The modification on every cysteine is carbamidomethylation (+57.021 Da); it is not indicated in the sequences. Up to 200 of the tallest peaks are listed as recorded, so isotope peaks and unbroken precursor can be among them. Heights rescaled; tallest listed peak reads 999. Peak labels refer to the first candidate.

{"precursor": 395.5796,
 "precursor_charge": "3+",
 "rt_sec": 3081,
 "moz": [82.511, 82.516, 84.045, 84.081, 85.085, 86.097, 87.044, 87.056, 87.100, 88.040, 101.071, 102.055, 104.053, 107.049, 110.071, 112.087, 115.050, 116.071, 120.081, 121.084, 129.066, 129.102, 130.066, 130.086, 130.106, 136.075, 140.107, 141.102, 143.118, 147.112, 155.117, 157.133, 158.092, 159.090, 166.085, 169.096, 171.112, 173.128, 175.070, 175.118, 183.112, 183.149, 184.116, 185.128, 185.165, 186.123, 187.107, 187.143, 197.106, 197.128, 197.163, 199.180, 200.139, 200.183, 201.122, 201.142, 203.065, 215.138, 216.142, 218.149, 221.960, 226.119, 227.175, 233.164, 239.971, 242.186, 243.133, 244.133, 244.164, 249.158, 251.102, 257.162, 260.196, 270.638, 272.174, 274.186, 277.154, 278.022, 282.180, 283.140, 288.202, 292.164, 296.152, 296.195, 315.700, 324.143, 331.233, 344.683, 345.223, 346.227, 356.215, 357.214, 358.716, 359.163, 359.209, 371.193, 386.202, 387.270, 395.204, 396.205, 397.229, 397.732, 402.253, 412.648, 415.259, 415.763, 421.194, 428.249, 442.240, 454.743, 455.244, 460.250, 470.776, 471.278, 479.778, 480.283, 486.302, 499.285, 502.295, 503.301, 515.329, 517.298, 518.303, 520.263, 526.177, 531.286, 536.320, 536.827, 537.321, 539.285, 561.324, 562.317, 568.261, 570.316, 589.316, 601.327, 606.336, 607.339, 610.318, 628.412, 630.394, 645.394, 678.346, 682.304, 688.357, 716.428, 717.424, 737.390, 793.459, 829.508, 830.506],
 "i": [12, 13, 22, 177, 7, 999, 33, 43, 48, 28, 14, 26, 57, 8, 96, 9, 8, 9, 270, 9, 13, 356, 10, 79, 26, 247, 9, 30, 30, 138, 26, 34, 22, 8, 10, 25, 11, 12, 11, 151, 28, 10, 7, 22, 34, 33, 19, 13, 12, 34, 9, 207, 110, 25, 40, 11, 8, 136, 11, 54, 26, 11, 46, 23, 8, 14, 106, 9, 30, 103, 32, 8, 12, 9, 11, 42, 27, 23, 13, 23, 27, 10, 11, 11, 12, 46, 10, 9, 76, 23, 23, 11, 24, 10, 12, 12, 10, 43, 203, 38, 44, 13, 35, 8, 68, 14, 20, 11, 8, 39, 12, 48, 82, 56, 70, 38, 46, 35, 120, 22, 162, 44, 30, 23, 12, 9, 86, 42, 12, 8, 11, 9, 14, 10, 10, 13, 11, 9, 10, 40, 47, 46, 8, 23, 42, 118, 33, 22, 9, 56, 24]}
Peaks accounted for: 147.112 = y1 +K, 218.149 = y2 +A, 331.233 = y3 +L, 517.298 = y5 +DA, 645.394 = y6 +K, 716.428 = y7 +A, 358.716 = y7^2+, 829.508 = y8 +I, 415.259 = y8^2+, 479.778 = y9^2+ +E, 536.320 = y10^2+ +L, 227.175 = b2 +LL, 356.215 = b3 +E, 129.102 = y1-H2O, 130.086 = y1-NH3, 200.139 = y2-H2O, 201.122 = y2-NH3, 499.285 = y5-H2O, 470.776 = y9-H2O^2+, 199.180 = a2, 371.193 = int. DALA, 386.202 = int. AKDA, 428.249 = int. IAKD, 84.045 = imm E-H2O, 84.081 = imm K-NH3, 86.097 = imm L/I, 88.040 = imm D, 102.055 = imm E, 85.085 = imm K-NH3 iso1, 87.100 = imm L/I iso1, 130.106 = y1-H2O iso1, 200.183 = a2 iso1, 201.142 = y2-H2O iso1, 415.763 = y8^2+ iso1, 471.278 = y9-H2O^2+ iso1, 480.283 = y9^2+ iso1, 518.303 = y5 iso1, 536.827 = y10^2+ iso1, 830.506 = y8 iso1
Top hit: LLEIAKDALAK
How sure: near certain
Modifications: none | Calculated mass: 1183.7176 Da | Precursor error: -0.6 ppm | Share of listed intensity explained: 48% | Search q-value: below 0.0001 | Protein match: CHK kinase-like domain-containing protein (100119601, A0A7M7G5C2) | Protein positions: 216-226 | Protein's organism: Nasonia vitripennis | Measured neutral mass: 1183.717 Da | Residues whose order the peaks leave open: D7-A8

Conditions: Source organism: Nasonia vitripennis. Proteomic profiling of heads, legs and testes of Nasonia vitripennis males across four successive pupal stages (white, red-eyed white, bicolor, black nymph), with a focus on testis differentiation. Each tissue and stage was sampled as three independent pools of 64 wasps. Peptides were generated by digestion with trypsin. Measured on Q Exactive HF.